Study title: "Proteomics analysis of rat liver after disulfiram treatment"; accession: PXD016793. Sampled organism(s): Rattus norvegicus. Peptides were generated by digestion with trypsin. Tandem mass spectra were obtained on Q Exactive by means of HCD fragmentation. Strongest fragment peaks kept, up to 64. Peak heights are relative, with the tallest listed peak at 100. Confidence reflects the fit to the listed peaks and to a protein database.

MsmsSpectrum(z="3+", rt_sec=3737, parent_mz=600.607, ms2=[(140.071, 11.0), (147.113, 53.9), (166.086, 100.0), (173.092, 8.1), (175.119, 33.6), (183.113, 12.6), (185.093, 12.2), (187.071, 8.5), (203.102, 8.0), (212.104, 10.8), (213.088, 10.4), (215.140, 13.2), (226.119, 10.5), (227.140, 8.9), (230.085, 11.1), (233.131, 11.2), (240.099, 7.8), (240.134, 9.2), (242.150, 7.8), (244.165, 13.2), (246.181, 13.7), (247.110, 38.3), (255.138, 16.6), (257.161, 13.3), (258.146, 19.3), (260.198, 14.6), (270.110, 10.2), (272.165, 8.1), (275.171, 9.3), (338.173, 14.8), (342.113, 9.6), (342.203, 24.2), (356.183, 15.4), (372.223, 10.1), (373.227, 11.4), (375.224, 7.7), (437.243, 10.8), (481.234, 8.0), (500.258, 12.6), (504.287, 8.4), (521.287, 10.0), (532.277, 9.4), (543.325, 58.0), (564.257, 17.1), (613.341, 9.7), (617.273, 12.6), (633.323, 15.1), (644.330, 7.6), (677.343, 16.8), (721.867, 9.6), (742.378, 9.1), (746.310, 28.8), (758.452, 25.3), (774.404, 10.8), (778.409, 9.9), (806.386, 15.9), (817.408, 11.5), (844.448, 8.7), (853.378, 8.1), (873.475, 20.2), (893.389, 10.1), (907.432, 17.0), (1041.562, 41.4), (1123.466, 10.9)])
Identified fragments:
m/z 175.119: y1 +R
m/z 564.257: y4 +M[Oxidation]NQ
m/z 677.343: y5 +I
m/z 806.386: y6 +E
m/z 907.432: y7 +T
m/z 617.273: b5
m/z 746.310: b6 +E
m/z 893.389: b7 +F
m/z 1123.466: b9 +TE
m/z 500.258: y4-CH4SO
m/z 613.341: y5-CH4SO
Peptide matches:
* RM[Oxidation]SPEEFTEIM[Oxidation]NQR [high]
Molecular formula: C73H118N22O27S2; Theoretical neutral mass: 1798.7978 Da; Bond coverage: 7 of 13; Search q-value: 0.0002; Protein: Hydroxymethylglutaryl-CoA synthase, mitochondrial (Hmgcs2, P22791); Location: 454-467; Species: Rattus norvegicus; Observed mass: 1798.799 Da; Order not fixed by the main ion series: R1-E5, M11-Q13